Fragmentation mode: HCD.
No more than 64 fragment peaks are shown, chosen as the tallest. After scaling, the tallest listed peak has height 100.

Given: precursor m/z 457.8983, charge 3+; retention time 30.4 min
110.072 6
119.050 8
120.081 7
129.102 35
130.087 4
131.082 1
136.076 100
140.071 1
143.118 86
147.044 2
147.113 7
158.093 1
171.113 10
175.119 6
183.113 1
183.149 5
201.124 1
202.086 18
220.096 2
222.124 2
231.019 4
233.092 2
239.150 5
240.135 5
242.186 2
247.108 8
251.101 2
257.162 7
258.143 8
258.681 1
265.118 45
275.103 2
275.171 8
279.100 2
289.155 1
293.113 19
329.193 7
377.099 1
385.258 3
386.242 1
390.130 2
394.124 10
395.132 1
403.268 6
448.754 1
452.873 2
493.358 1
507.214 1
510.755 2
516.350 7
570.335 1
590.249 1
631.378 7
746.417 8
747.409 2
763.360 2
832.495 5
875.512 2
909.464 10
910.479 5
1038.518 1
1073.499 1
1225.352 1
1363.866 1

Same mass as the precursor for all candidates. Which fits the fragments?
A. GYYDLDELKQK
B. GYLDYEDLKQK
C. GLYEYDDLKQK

It is C, GLYEYDDLKQK. Series b and y, matched ions: 5 for A, 7 for B and 9 for C.

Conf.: high
Fragment matches: 147.113 is y(1) +K; 275.171 is y(2) +Q; 403.268 is y(3) +K; 516.350 is y(4) +L; 258.681 is y(4)++; 631.378 is y(5) +D; 909.464 is y(7) +YD; 1038.518 is y(8) +E; 171.113 is b(2) +GL; 129.102 is y(1)-H2O; 130.087 is y(1)-NH3; 257.162 is y(2)-H2O; 258.143 is y(2)-NH3; 385.258 is y(3)-H2O; 386.242 is y(3)-NH3; 510.755 is y(8)-H2O++; 143.118 is a(2); 242.186 is internal LK; 251.101 is internal YD-CO; 265.118 is internal YE-CO; 275.103 is internal YE-H2O; 279.100 is internal YD; 293.113 is internal YE; 394.124 is internal YDD; 136.076 is Imm-Y